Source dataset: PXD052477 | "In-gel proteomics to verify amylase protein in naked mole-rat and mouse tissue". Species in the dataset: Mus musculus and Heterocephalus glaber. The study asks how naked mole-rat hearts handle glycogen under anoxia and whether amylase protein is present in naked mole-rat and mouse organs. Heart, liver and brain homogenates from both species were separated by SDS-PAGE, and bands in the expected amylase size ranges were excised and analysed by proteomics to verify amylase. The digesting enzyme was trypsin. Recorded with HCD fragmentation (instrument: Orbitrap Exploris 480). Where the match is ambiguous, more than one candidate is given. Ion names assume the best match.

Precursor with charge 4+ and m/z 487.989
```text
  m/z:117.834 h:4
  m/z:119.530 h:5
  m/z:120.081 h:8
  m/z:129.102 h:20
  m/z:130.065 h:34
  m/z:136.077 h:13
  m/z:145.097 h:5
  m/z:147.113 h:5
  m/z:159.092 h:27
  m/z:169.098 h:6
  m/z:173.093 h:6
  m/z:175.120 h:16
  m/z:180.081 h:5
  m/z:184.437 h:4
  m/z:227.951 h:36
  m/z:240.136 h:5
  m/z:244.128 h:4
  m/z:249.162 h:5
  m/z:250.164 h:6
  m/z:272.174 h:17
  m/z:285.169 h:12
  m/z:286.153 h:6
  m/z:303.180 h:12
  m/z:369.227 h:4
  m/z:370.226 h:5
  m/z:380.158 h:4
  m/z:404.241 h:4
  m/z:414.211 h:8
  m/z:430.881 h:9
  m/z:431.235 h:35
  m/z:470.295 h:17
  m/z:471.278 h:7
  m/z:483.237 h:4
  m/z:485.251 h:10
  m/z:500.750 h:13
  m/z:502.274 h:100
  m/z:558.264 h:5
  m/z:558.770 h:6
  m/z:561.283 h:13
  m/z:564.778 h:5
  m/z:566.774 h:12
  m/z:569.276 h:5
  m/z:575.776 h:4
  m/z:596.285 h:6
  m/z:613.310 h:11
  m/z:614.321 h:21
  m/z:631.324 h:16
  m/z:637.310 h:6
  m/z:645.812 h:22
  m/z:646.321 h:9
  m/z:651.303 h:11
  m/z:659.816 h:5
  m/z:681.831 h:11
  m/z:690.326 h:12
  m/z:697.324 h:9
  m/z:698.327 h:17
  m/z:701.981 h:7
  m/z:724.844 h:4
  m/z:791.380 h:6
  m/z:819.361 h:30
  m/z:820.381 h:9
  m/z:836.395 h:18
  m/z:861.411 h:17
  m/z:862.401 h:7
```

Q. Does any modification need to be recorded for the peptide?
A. Modifications to report: none.

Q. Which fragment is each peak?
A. [(175.120, "y1 +R"), (303.180, "y2 +Q"), (431.235, "y3 +Q"), (502.274, "y4 +A"), (631.324, "y5 +E"), (285.169, "b2 +RQ"), (561.283, "b4 +FE"), (690.326, "b5 +E"), (819.361, "b6 +E"), (566.774, "b9^2+ +KAN"), (659.816, "b10^2+ +W"), (483.237, "b11^3+ +E"), (286.153, "y2-NH3"), (414.211, "y3-NH3"), (485.251, "y4-NH3"), (613.310, "y5-H2O"), (500.750, "b8-H2O^2+"), (558.264, "b9-NH3^2+"), (651.303, "b10-NH3^2+"), (404.241, "a3"), (120.081, "imm(F)"), (159.092, "imm(W)"), (558.770, "b9-NH3^2+ isotope")]

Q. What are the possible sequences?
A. RQFEEEKANWEAQQR
Match confidence: 0.99

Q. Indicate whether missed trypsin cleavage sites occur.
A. n = 2; after R1 and K7.